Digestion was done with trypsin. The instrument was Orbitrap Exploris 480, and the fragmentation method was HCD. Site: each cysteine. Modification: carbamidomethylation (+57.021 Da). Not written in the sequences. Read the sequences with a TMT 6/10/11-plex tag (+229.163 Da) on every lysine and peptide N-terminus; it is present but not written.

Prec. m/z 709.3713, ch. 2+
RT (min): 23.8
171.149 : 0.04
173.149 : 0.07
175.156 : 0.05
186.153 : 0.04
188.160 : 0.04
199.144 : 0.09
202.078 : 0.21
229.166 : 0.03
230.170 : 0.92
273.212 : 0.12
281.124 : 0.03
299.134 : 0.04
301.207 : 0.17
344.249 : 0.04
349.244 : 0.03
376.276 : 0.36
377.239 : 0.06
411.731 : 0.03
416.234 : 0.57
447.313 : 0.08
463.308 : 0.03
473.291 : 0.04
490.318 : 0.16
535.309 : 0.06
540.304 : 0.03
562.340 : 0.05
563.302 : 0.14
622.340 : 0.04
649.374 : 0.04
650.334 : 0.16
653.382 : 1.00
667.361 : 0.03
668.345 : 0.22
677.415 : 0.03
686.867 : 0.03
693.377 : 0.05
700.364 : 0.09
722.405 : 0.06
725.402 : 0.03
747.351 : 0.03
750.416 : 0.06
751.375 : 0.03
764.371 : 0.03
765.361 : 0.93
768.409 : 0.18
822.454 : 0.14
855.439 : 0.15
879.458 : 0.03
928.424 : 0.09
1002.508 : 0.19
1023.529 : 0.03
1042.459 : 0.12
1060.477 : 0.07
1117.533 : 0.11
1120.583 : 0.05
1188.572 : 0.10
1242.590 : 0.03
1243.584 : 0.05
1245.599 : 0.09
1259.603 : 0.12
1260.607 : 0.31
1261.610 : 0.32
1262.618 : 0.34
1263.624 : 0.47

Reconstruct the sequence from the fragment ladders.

In neutral form, the 2+ precursor at m/z 709.3713 has a mass of 1416.728 Da.

Series: y; read from: C-terminus; start: water plus a proton (19.018):
y1 376.276: +357.258 = K(+229.16)
y2 490.318: +114.042 = N
y3 653.382: +163.064 = Y
y4 768.409: +115.027 = perhaps D
y5 855.439: +87.030 = S
y6 1002.508: +147.069 = F
y7 1117.533: +115.025 = D
From: last y ion; to: whole peptide (MH+); difference: 300.20 = A with the terminal +229.16

b ladder, read from the N-terminal end, beginning with a proton (1.007):
b1 301.207: +300.200 = A with the terminal +229.16
b2 416.234: +115.027 = D
b3 563.302: +147.068 = F
b4 650.334: +87.032 = S
b5 765.361: +115.027 = perhaps D
b6 928.424: +163.063 = Y
b7 1042.459: +114.035 = N
Beyond the last b ion, up to the whole peptide (MH+, less water): 357.27 = K(+229.16)

These steps get as far as ADFS[gap 115.027]YNK, leaving the gaps open.

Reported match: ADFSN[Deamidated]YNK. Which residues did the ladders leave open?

The gap of 115.027 is N[Deamidated], calculated 115.027.
The peptide's calculated mass is 1416.729 Da.

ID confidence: 99%
Ion assignments: 230.170 = whole tag, 273.212 = a_1, 301.207 = b_1, 376.276 = y_1, 416.234 = b_2, 473.291 = y_2-NH3, 490.318 = y_2, 535.309 = a_3, 563.302 = b_3, 622.340 = a_4, 650.334 = b_4, 653.382 = y_3, 700.364 = parent-H2O^2, 747.351 = b_5-H2O, 751.375 = y_4-NH3, 765.361 = b_5, 768.409 = y_4, 855.439 = y_5, 928.424 = b_6, 1002.508 = y_6, 1042.459 = b_7, 1117.533 = y_7